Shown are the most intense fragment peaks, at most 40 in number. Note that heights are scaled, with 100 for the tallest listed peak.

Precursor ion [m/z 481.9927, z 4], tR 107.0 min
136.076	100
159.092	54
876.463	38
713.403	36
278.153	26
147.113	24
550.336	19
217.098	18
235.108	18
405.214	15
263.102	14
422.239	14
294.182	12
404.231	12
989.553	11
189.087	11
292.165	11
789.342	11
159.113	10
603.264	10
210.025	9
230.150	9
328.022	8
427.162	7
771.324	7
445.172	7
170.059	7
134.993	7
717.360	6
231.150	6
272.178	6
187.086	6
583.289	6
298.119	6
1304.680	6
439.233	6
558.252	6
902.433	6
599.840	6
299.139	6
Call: FDTKEEWLYYKQFK (prob. 99%)
Molecular formula: C94H129N19O25
Mass error: +0.5 ppm
Share of listed intensity explained: 70%
Bond coverage: 10 of 13
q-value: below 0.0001
Measured neutral mass: 1923.942 Da
Order not shown by the fragments: F1-D2, T3-K4, E6-W7
Annotation:
136.076	100 <Imm-Y>
159.092	54 <Imm-W>
876.463	38 <y6>
713.403	36 <y5>
278.153	26 <?>
147.113	24 <y1>
550.336	19 <y4>
217.098	18 <?>
235.108	18 <a2>
405.214	15 <y3-NH3>
263.102	14 <b2>
422.239	14 <y3>
294.182	12 <y2>
404.231	12 <y3-H2O>
989.553	11 <y7>
189.087	11 <?>
292.165	11 <int(YK)>
789.342	11 <?>
159.113	10 <?>
603.264	10 <?>
210.025	9 <?>
230.150	9 <int(TK)>
328.022	8 <?>
427.162	7 <int(EEW-H2O)>
771.324	7 <?>
445.172	7 <int(EEW)>
170.059	7 <?>
134.993	7 <?>
717.360	6 <y10²⁺>
231.150	6 <?>
272.178	6 <?>
187.086	6 <?>
583.289	6 <int(YYKQ)>
298.119	6 <?>
1304.680	6 <y9>
439.233	6 <?>
558.252	6 <?>
902.433	6 <?>
599.840	6 <?>
299.139	6 <?>

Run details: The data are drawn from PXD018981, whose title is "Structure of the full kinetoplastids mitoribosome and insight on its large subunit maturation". The study covers Leishmania tarentolae and Trypanosoma cruzi cruzi. The proteins were cleaved with trypsin. The mass spectrometer used was Q Exactive, with HCD as the fragmentation method.